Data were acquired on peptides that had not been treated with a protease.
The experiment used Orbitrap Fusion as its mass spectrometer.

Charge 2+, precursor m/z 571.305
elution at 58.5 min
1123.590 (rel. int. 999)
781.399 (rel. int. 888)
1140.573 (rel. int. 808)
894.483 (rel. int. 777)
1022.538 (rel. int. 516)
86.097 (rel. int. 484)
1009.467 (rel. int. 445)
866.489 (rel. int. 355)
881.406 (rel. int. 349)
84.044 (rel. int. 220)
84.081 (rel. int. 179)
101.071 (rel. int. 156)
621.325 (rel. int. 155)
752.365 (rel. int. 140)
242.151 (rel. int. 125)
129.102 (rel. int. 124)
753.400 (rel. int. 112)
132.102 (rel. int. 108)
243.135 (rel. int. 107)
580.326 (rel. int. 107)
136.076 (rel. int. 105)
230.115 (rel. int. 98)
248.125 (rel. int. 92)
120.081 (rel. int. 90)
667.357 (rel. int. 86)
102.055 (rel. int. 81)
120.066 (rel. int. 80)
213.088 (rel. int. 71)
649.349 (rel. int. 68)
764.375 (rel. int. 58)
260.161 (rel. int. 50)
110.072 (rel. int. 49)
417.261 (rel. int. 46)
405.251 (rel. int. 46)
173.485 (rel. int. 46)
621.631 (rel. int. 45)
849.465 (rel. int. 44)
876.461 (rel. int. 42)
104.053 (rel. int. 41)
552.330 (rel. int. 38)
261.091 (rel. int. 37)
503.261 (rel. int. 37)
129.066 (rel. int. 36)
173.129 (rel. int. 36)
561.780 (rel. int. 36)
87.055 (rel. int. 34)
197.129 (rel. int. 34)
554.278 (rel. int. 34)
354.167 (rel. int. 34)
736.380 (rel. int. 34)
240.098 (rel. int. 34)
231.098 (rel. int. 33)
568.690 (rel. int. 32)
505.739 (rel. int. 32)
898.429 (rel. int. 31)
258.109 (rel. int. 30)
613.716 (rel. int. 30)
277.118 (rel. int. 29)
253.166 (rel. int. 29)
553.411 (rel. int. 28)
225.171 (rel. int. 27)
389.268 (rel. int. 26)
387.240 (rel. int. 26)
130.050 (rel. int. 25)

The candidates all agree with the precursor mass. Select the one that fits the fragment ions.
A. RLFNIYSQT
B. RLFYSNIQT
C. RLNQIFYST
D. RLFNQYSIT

Candidate B: RLFYSNIQT.

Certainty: very strong
Ions assigned: 84.04 is immonium Q-NH3; 86.10 is immonium L/I; 87.06 is immonium N; 101.07 is immonium Q; 102.06 is y1-H2O+; 120.07 is y1+; 120.08 is immonium F; 136.08 is immonium Y; 230.12 is y2-H2O+; 231.10 is y2-NH3+; 242.15 is internal IQ; 248.13 is y2+; 253.17 is b2-NH3+; 389.27 is a3+; 417.26 is b3+; 503.26 is b8-NH3++; 552.33 is a4+; 580.33 is b4+; 649.35 is b5-H2O+; 667.36 is b5+; 753.40 is a6+; 764.38 is b6-NH3+; 781.40 is b6+; 866.49 is a7+; 894.48 is b7+; 1022.54 is b8+
Probable co-eluting peptide: KLYSEMEQL [z=2] - 132.10 is y1+; 260.16 is y2+; 405.25 is b3+; 621.33 is b5+; 752.37 is b6+; 881.41 is b7+; 1009.47 is b8+